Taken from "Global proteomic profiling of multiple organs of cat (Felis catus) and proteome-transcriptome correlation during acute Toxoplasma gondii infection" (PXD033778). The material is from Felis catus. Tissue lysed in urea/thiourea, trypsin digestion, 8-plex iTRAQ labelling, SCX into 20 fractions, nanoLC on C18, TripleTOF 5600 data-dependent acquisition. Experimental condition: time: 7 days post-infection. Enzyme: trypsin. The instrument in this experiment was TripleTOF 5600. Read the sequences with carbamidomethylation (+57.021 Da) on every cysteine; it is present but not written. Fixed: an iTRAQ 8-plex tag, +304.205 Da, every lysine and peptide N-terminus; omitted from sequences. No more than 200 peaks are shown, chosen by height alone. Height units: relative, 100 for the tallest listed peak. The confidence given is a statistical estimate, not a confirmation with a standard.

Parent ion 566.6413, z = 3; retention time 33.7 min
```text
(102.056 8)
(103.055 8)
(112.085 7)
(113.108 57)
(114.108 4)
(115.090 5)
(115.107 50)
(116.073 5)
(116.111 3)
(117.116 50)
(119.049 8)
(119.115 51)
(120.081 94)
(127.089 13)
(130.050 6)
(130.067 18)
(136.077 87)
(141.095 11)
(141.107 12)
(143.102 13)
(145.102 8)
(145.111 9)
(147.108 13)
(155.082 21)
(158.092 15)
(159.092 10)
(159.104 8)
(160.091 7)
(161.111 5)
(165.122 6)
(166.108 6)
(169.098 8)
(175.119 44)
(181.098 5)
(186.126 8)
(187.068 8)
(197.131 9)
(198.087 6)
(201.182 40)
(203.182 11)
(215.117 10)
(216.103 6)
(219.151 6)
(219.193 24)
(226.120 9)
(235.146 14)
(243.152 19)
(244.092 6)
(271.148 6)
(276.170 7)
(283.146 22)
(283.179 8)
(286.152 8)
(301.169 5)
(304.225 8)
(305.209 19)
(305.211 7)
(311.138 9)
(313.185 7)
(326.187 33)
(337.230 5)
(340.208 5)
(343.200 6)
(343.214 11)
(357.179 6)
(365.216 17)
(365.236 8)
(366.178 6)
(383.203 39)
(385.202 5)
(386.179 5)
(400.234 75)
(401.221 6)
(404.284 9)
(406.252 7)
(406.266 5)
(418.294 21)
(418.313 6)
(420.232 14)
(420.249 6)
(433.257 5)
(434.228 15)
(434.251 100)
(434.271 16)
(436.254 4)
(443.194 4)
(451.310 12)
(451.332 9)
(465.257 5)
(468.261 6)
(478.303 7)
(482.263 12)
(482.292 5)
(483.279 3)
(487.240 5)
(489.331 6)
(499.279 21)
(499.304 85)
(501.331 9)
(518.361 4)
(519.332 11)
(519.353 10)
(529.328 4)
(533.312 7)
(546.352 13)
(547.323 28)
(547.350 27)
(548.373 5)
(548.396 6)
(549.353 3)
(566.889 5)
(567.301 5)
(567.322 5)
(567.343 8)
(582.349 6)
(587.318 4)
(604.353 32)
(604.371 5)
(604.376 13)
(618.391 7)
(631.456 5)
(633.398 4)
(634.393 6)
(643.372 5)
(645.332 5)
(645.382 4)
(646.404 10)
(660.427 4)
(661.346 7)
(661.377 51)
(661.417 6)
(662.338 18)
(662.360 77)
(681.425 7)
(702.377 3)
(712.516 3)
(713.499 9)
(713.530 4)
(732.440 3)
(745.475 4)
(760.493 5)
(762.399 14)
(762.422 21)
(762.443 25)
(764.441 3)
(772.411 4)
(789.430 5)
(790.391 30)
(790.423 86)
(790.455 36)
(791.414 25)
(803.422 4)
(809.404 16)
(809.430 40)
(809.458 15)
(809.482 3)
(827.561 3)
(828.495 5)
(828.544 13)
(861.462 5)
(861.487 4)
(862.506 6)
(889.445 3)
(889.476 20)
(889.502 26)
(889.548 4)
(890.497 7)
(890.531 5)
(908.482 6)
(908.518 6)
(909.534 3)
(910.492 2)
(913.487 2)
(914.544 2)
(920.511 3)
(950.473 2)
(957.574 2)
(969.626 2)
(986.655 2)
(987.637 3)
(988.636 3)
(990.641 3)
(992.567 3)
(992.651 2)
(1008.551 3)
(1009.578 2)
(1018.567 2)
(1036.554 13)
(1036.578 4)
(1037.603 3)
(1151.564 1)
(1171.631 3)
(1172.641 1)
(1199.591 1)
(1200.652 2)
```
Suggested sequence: ELGGEVFYVGPAR, 0.99
Elemental formula: C71[13C]7H120N19[15N]O22
Monoisotopic mass: 1696.9091 Da
Share of listed intensity explained: 48%
Bond coverage: 11 of 12
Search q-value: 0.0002
Protein: Neurocan (NCAN, A0ABI8A9A3)
Taxon: Felis catus
Measured neutral mass: 1696.902 Da
Residues the ladder does not order: P11-A12
Explained peaks: 434.251 b1, 136.077 immonium Y, 790.423 b5, 499.304 y5, 662.360 y6, 400.234 y4, 113.108 reporter ion, 661.377 b4, 119.115 reporter ion, 115.107 reporter ion, 117.116 reporter ion, 175.119 y1, 809.430 y7, 383.203 y4-NH3, 326.187 y3-NH3, 604.353 b3, 547.350 b2, 889.502 b6, 283.146 int. FY-CO, 155.082 int. GP, 158.092 y1-NH3, 1036.554 b7, 482.263 y5-NH3, 343.214 y3, 519.353 a2, 226.120 int. GPA, 311.138 int. FY, 169.098 int. PA, 102.056 immonium E, 406.252 a1, 305.211 tag ion, 908.482 y8, 244.092 int. GGE, 357.179 int. LGGE, 645.332 y6-NH3, 643.372 b4-H2O, 529.328 b2-H2O, 772.411 b5-H2O, 114.108 reporter ion, 116.111 reporter ion, 1018.567 b7-H2O, 1151.564 y11